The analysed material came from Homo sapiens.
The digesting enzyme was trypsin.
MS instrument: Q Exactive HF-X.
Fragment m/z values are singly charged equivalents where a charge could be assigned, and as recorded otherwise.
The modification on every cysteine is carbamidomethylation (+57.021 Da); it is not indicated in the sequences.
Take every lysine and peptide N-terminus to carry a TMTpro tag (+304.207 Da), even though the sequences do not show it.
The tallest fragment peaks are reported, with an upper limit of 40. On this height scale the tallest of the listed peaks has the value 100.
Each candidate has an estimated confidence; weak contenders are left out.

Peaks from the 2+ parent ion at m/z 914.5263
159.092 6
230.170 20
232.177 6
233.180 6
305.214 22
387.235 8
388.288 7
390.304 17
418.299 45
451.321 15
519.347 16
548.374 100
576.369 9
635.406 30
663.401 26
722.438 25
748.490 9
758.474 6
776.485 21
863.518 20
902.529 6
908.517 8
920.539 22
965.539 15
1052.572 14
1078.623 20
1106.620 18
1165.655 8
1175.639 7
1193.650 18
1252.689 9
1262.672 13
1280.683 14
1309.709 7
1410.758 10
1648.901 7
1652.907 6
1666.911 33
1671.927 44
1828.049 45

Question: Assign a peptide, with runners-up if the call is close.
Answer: LTGSLSGWSSPK [99%]

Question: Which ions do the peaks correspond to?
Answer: {"159.092": "imm W", "305.214": "intact tag", "390.304": "a1", "418.299": "b1", "451.321": "y1", "519.347": "b2", "548.374": "y2", "576.369": "b3", "635.406": "y3", "663.401": "b4", "722.438": "y4", "748.490": "a5", "758.474": "b5-H2O", "776.485": "b5", "863.518": "b6", "902.529": "b7-H2O", "908.517": "y5", "920.539": "b7", "965.539": "y6", "1052.572": "y7", "1078.623": "a8", "1106.620": "b8", "1165.655": "y8", "1175.639": "b9-H2O", "1193.650": "b9", "1252.689": "y9", "1262.672": "b10-H2O", "1280.683": "b10", "1309.709": "y10", "1410.758": "y11", "1828.049": "p"}

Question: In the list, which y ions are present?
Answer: y1, y2, y3, y4, y5, y6, y7, y8, y9, y10 and y11.

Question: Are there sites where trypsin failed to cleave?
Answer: None were missed.

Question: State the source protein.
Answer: Aconitate hydratase, mitochondrial (ACO2, Q99798), residues 234 to 245.